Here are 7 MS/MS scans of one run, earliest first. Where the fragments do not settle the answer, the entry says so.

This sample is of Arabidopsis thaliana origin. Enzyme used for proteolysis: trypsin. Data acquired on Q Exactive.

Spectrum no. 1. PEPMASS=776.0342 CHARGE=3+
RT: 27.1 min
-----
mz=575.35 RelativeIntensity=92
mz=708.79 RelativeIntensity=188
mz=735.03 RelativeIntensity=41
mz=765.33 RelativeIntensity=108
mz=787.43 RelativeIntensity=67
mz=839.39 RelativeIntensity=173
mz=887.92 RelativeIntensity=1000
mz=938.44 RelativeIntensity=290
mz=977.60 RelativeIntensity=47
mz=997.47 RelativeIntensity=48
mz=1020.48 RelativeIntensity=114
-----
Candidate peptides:
* SSLYTPPDHSHESTPDSELVK, fairly confident
Precursor error: +2.0 ppm | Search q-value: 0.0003
Fragment matches:
-----
mz=575.35 RelativeIntensity=92 label=y5
mz=708.79 RelativeIntensity=188 label=n/a
mz=735.03 RelativeIntensity=41 label=n/a
mz=765.33 RelativeIntensity=108 label=n/a
mz=787.43 RelativeIntensity=67 label=y7
mz=839.39 RelativeIntensity=173 label=y15^2
mz=887.92 RelativeIntensity=1000 label=y16^2
mz=938.44 RelativeIntensity=290 label=y17^2
mz=977.60 RelativeIntensity=47 label=n/a
mz=997.47 RelativeIntensity=48 label=n/a
mz=1020.48 RelativeIntensity=114 label=n/a
-----

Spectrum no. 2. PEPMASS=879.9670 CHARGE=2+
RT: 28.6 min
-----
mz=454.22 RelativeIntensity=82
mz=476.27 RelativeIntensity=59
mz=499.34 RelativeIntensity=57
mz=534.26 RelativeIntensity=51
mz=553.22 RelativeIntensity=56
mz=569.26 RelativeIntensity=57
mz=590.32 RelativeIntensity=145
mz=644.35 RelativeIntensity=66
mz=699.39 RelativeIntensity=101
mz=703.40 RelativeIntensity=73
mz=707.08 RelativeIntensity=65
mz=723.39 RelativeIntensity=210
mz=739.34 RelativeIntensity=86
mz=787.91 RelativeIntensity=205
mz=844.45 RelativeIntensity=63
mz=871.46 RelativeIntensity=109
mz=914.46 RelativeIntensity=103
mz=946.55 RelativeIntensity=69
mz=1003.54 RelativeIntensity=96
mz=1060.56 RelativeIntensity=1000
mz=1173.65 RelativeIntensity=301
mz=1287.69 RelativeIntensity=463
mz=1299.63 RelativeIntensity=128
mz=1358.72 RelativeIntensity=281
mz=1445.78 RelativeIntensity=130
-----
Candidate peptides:
* ALESANLGGDKLNTIDK, confident
Precursor error: +2.0 ppm | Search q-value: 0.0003
Fragment matches:
-----
mz=454.22 RelativeIntensity=82 label=b5-H2O
mz=476.27 RelativeIntensity=59 label=y4
mz=499.34 RelativeIntensity=57 label=n/a
mz=534.26 RelativeIntensity=51 label=n/a
mz=553.22 RelativeIntensity=56 label=n/a
mz=569.26 RelativeIntensity=57 label=b6-NH3
mz=590.32 RelativeIntensity=145 label=y5
mz=644.35 RelativeIntensity=66 label=y12^2
mz=699.39 RelativeIntensity=101 label=n/a
mz=703.40 RelativeIntensity=73 label=y6
mz=707.08 RelativeIntensity=65 label=n/a
mz=723.39 RelativeIntensity=210 label=y14^2
mz=739.34 RelativeIntensity=86 label=n/a
mz=787.91 RelativeIntensity=205 label=y15^2
mz=844.45 RelativeIntensity=63 label=y16^2
mz=871.46 RelativeIntensity=109 label=parent-NH3^2
mz=914.46 RelativeIntensity=103 label=n/a
mz=946.55 RelativeIntensity=69 label=n/a
mz=1003.54 RelativeIntensity=96 label=y9
mz=1060.56 RelativeIntensity=1000 label=y10
mz=1173.65 RelativeIntensity=301 label=y11
mz=1287.69 RelativeIntensity=463 label=y12
mz=1299.63 RelativeIntensity=128 label=n/a
mz=1358.72 RelativeIntensity=281 label=y13
mz=1445.78 RelativeIntensity=130 label=y14
-----

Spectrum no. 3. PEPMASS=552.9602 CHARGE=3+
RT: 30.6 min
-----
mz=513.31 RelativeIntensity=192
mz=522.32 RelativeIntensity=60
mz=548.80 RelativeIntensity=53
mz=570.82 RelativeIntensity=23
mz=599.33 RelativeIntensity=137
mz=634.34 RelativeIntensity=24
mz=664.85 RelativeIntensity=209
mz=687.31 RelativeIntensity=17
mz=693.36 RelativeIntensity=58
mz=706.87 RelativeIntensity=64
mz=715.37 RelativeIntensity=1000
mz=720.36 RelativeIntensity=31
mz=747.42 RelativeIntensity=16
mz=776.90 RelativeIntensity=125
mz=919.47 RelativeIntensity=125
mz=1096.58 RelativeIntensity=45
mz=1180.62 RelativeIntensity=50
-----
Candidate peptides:
* NITMGDSFIRPHLR, fairly confident
Precursor error: +1.3 ppm | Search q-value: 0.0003
Fragment matches:
-----
mz=513.31 RelativeIntensity=192 label=y8^2
mz=522.32 RelativeIntensity=60 label=y4
mz=548.80 RelativeIntensity=53 label=n/a
mz=570.82 RelativeIntensity=23 label=y9^2
mz=599.33 RelativeIntensity=137 label=y10^2
mz=634.34 RelativeIntensity=24 label=n/a
mz=664.85 RelativeIntensity=209 label=y11^2
mz=687.31 RelativeIntensity=17 label=n/a
mz=693.36 RelativeIntensity=58 label=n/a
mz=706.87 RelativeIntensity=64 label=y12-NH3^2
mz=715.37 RelativeIntensity=1000 label=y12^2
mz=720.36 RelativeIntensity=31 label=n/a
mz=747.42 RelativeIntensity=16 label=n/a
mz=776.90 RelativeIntensity=125 label=n/a
mz=919.47 RelativeIntensity=125 label=n/a
mz=1096.58 RelativeIntensity=45 label=n/a
mz=1180.62 RelativeIntensity=50 label=y10-NH3
-----

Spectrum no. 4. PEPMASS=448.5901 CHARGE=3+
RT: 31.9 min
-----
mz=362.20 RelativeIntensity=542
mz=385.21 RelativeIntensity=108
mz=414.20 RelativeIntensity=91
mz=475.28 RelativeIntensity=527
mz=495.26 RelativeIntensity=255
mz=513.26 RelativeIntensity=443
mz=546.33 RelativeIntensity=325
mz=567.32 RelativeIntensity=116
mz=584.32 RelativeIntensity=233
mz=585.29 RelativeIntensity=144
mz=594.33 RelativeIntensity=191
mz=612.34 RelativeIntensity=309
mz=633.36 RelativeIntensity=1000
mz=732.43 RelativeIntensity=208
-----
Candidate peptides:
* QVVEGVVSAIGASK, fairly confident
Precursor error: +2.1 ppm | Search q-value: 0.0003
Fragment matches:
-----
mz=362.20 RelativeIntensity=542 label=y4
mz=385.21 RelativeIntensity=108 label=n/a
mz=414.20 RelativeIntensity=91 label=n/a
mz=475.28 RelativeIntensity=527 label=y5
mz=495.26 RelativeIntensity=255 label=b5-H2O
mz=513.26 RelativeIntensity=443 label=b5
mz=546.33 RelativeIntensity=325 label=y6
mz=567.32 RelativeIntensity=116 label=n/a
mz=584.32 RelativeIntensity=233 label=n/a
mz=585.29 RelativeIntensity=144 label=n/a
mz=594.33 RelativeIntensity=191 label=b6-H2O
mz=612.34 RelativeIntensity=309 label=b6
mz=633.36 RelativeIntensity=1000 label=y7
mz=732.43 RelativeIntensity=208 label=y8
-----

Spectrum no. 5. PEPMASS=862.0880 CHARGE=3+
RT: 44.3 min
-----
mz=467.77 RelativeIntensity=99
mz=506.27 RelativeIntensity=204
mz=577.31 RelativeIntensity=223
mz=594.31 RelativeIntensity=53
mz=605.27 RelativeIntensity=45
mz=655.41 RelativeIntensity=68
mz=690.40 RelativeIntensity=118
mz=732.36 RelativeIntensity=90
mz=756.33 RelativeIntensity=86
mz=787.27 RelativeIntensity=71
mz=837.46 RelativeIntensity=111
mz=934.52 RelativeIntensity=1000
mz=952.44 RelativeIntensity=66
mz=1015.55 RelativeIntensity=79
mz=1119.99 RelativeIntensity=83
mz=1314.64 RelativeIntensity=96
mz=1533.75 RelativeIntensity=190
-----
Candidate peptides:
* TFYTQDPVVGYTDYPFLAPFSR, fairly confident
Precursor error: +3.9 ppm | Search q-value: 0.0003
Fragment matches:
-----
mz=467.77 RelativeIntensity=99 label=y8^2
mz=506.27 RelativeIntensity=204 label=y4
mz=577.31 RelativeIntensity=223 label=y5
mz=594.31 RelativeIntensity=53 label=n/a
mz=605.27 RelativeIntensity=45 label=n/a
mz=655.41 RelativeIntensity=68 label=n/a
mz=690.40 RelativeIntensity=118 label=y6
mz=732.36 RelativeIntensity=90 label=n/a
mz=756.33 RelativeIntensity=86 label=b6
mz=787.27 RelativeIntensity=71 label=n/a
mz=837.46 RelativeIntensity=111 label=y7
mz=934.52 RelativeIntensity=1000 label=y8
mz=952.44 RelativeIntensity=66 label=b8
mz=1015.55 RelativeIntensity=79 label=n/a
mz=1119.99 RelativeIntensity=83 label=n/a
mz=1314.64 RelativeIntensity=96 label=n/a
mz=1533.75 RelativeIntensity=190 label=y13
-----

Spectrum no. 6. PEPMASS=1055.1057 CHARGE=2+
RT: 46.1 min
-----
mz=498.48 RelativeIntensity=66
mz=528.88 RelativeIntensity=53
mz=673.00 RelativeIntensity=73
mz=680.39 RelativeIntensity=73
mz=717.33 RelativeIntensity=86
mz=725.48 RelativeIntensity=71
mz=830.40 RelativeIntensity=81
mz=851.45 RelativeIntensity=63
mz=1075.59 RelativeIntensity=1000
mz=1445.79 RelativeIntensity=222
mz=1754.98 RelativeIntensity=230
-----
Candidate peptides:
* QILPLVEQLPPLYMDLVK, tentative
Fragment matches:
-----
mz=498.48 RelativeIntensity=66 label=n/a
mz=528.88 RelativeIntensity=53 label=n/a
mz=673.00 RelativeIntensity=73 label=n/a
mz=680.39 RelativeIntensity=73 label=n/a
mz=717.33 RelativeIntensity=86 label=internal PPLYMD
mz=725.48 RelativeIntensity=71 label=n/a
mz=830.40 RelativeIntensity=81 label=n/a
mz=851.45 RelativeIntensity=63 label=n/a
mz=1075.59 RelativeIntensity=1000 label=y9
mz=1445.79 RelativeIntensity=222 label=y12
mz=1754.98 RelativeIntensity=230 label=y15
-----

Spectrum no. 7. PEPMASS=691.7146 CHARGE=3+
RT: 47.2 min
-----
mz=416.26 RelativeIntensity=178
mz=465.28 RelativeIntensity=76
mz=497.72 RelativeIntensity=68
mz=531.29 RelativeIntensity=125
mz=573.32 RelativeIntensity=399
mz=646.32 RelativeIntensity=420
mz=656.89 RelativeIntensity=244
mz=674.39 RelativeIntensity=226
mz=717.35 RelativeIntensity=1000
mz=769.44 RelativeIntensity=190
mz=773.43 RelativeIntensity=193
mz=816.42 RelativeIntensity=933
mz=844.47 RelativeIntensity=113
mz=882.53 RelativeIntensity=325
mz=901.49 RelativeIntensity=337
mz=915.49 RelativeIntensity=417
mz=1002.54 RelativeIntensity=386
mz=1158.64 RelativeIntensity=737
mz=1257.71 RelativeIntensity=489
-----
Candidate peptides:
* KPISLETLFEVVADDLQR, fairly confident
Precursor error: +3.2 ppm | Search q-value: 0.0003
Fragment matches:
-----
mz=416.26 RelativeIntensity=178 label=y3
mz=465.28 RelativeIntensity=76 label=n/a
mz=497.72 RelativeIntensity=68 label=n/a
mz=531.29 RelativeIntensity=125 label=y4
mz=573.32 RelativeIntensity=399 label=n/a
mz=646.32 RelativeIntensity=420 label=y5
mz=656.89 RelativeIntensity=244 label=n/a
mz=674.39 RelativeIntensity=226 label=n/a
mz=717.35 RelativeIntensity=1000 label=y6
mz=769.44 RelativeIntensity=190 label=b7
mz=773.43 RelativeIntensity=193 label=n/a
mz=816.42 RelativeIntensity=933 label=y7
mz=844.47 RelativeIntensity=113 label=n/a
mz=882.53 RelativeIntensity=325 label=b8
mz=901.49 RelativeIntensity=337 label=n/a
mz=915.49 RelativeIntensity=417 label=y8
mz=1002.54 RelativeIntensity=386 label=n/a
mz=1158.64 RelativeIntensity=737 label=b10
mz=1257.71 RelativeIntensity=489 label=b11
-----